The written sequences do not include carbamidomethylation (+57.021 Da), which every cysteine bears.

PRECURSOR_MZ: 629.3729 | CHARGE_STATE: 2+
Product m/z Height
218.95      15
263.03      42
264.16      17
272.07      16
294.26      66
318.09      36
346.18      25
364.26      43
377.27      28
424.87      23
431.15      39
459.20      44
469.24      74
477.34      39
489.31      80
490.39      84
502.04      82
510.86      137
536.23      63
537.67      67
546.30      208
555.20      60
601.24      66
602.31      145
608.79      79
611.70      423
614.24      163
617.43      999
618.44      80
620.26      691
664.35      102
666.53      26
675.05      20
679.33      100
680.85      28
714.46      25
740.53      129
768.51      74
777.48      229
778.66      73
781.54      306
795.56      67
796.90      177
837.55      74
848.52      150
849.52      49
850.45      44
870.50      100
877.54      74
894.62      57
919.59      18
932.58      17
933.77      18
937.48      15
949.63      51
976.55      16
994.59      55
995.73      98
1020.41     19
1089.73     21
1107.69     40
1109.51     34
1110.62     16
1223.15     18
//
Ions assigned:
y3 +LLK[Label:2H(4)]: 377.27
y4 +I: 490.39
y5 +Q: 618.44
y6 +Y: 781.54
y7 +I: 894.62
y8 +T: 995.73
b2 +FD: 263.03
b3 +T: 364.26
b4 +I: 477.34
b6 +YQ: 768.51
b8 +IL: 994.59
b9 +L: 1107.69
y7-NH3: 877.54
y8-H2O++: 489.31
b3-H2O: 346.18
b4-H2O: 459.20
b8-H2O: 976.55
b9-H2O: 1089.73
prec-H2O++: 620.26
Possible peptides:
1. FDTIYQILLK[Label:2H(4)] (0.99)
Modifications: a SILAC label on K10
Elemental formula: C61H92[2H]4N12O16
Theoretical neutral mass: 1256.7318 Da
Share of listed intensity explained: 30%
Backbone bonds with an ion: 8 of 9
Order not fixed by the main ion series: F1-D2

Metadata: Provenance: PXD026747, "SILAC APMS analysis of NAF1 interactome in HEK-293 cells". The sample is from Homo sapiens. The sample: strain: Flp-In T-REx 293; material: cells; time: 3 h induction. The sample was digested using trypsin. Analysis was carried out on LTQ Orbitrap Elite. The fragment scans are low resolution (about ±0.5 m/z).